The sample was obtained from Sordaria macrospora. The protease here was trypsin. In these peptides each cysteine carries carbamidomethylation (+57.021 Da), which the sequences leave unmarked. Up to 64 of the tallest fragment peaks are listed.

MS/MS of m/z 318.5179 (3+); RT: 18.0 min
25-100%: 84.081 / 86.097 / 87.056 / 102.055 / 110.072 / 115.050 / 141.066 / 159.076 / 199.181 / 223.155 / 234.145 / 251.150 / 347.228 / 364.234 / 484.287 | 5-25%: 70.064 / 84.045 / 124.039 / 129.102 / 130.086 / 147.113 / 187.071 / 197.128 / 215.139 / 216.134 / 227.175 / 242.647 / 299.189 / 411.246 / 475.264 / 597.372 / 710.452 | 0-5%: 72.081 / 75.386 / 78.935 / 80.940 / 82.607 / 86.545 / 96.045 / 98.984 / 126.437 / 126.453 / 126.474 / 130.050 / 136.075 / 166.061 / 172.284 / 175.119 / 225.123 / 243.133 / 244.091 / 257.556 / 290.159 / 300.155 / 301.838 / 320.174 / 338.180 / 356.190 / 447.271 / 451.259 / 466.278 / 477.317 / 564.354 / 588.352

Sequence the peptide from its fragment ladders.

The precursor is at m/z 318.5179, its charge is 3+, and its neutral mass is 952.532 Da.

We read the y series from the C-terminus, starting from water plus a proton (19.018):
y1 147.113: +128.095 = K
y2 234.145: +87.032 = S
y3 347.228: +113.083 = L/I
y4 484.287: +137.059 = H
y5 597.372: +113.085 = L/I
y6 710.452: +113.080 = L/I
Remaining mass between the last y ion and MH+: 243.09 = tentatively D + Q, or E + N, or G + W, order unknown

From the N-terminus, the b series, with one proton (1.007) as its origin:
b ion 115.050: +114.043 = possibly N, or G + G
b ion 244.091: +129.041 = E

Putting the steps together: (114.043 Da)ELLHLSK. This is not a full sequence. L is written for L/I.

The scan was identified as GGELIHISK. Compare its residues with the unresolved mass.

The gap of 114.043 is GG, calculated 114.043.
The whole peptide comes to 952.534 Da, against 952.532 measured.

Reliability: almost certain, 99%
Labelled peaks: 147.113 = y1, 234.145 = y2, 347.228 = y3, 484.287 = y4, 242.647 = y4^2+, 597.372 = y5, 299.189 = y5^2+, 710.452 = y6, 115.050 = b2, 244.091 = b3, 129.102 = y1-18, 130.086 = y1-17, 216.134 = y2-18, 466.278 = y4-18, 411.246 = y7-18^2+, 87.056 = a2, 159.076 = int(GE-28), 187.071 = int(GE), 199.181 = int(LI-28), 215.139 = int(EL-28), 223.155 = int(IH-28), 225.123 = int(EL-18), 227.175 = int(LI), 243.133 = int(EL), 251.150 = int(IH), 300.155 = int(GEL), 320.174 = int(HIS-18), 338.180 = int(HIS), 364.234 = int(LIH), 477.317 = int(LIHI), 84.045 = E-18 immonium, 84.081 = K-17 immonium, 86.097 = L/I immonium, 102.055 = E immonium, 110.072 = H immonium